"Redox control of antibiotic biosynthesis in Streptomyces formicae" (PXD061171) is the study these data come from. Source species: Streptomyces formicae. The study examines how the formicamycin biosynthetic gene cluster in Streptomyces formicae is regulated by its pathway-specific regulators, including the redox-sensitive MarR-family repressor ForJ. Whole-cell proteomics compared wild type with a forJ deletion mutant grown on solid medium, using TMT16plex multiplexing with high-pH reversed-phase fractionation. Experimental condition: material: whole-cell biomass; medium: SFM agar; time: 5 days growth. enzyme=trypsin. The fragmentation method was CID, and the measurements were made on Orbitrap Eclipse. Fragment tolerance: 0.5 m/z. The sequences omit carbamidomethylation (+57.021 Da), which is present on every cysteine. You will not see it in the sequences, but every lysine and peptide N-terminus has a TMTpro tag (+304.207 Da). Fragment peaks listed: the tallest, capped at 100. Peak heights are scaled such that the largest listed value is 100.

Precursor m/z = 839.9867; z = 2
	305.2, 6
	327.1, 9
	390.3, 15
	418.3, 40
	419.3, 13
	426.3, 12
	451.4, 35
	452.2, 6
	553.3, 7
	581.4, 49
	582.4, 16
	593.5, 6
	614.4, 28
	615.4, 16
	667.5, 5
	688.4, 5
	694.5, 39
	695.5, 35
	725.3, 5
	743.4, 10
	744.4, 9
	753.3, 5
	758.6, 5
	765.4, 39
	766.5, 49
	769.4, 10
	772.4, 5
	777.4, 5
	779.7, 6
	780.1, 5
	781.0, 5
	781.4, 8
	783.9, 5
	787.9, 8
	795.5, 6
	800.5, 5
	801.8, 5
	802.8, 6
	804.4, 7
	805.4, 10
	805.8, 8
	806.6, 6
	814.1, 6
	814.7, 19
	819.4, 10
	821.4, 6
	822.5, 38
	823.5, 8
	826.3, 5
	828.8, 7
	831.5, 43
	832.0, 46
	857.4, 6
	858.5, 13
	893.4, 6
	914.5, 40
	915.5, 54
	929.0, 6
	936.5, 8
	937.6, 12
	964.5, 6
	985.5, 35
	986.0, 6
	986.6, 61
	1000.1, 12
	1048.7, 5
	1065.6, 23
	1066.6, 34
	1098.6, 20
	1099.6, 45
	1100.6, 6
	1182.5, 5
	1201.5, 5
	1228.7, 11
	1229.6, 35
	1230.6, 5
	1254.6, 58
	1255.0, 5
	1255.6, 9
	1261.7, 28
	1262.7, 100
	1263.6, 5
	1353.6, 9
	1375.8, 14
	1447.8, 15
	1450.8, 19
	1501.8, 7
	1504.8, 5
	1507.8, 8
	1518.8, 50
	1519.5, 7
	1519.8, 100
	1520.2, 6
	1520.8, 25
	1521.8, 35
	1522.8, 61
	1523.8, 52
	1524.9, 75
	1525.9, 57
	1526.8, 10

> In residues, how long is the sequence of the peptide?
Residues: 9.

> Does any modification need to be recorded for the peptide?
Nope.

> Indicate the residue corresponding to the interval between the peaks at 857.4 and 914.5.
The separation is 57.1, consistent with glycine (G) at residue mass 57.0.

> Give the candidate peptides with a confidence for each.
{"LYLAGNEYK": "99%"}

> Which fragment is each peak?
390.3 -> a1, 418.3 -> b1, 419.3 -> b1 isotope, 451.4 -> y1, 452.2 -> y1 isotope, 553.3 -> a2, 581.4 -> b2, 582.4 -> b2 isotope, 614.4 -> y2, 694.5 -> b3, 743.4 -> y3, 765.4 -> b4, 804.4 -> b5-H2O, 822.5 -> b5, 823.5 -> b5 isotope, 831.5 -> parent-H2O²⁺, 857.4 -> y4, 914.5 -> y5, 936.5 -> b6, 985.5 -> y6, 1048.7 -> b7-NH3, 1065.6 -> b7, 1098.6 -> y7, 1228.7 -> b8, 1261.7 -> y8

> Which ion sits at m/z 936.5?
m/z 936.5 is assigned as b6, that is, the first 6 residues (LYLAGN), charge 1+.

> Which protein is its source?
Putative secreted protein (KY5_0172, A0A291Q0G6), residues 251 to 259.

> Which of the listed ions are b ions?
b1, b2, b3, b4, b5, b6, b7 and b8.

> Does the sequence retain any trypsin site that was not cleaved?
Zero missed sites.